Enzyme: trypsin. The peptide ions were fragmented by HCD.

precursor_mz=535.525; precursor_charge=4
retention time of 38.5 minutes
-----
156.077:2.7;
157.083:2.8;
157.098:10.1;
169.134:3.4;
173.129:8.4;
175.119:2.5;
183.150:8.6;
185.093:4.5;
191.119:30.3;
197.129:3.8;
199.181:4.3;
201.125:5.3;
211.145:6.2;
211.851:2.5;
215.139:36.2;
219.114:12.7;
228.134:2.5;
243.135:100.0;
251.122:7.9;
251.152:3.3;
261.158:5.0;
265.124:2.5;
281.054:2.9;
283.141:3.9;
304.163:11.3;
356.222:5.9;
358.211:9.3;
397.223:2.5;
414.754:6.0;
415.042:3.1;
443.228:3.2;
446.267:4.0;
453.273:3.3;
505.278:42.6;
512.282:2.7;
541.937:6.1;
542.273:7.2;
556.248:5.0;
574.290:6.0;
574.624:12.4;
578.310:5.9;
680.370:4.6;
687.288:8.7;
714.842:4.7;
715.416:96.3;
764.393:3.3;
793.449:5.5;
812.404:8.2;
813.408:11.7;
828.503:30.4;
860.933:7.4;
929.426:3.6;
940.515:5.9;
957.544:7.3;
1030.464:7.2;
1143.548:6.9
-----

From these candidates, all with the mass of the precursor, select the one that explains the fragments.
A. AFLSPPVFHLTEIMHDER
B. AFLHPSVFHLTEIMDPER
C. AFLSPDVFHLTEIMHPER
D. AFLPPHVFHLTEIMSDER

Answer: A
Matched fragment ions of the b and y series: 10 for A, 3 for B, 7 for C and 5 for D.

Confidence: 0.99
Fragment assignments:
175.119	y1
191.119	a2
219.114	b2
304.163	y2
541.937	y13^3+
542.273	y13^3+ iso1
556.248	y4
687.288	y5
812.404	y13^2+
929.426	y7
1030.464	y8
1143.548	y9
Likely co-fragmented peptide: IEIPLPFGGK/2 at m/z 535.82, with b2 243.135, y3 261.158, b4 453.273, y5 505.278, y7 715.416, y8 828.503, y9 957.544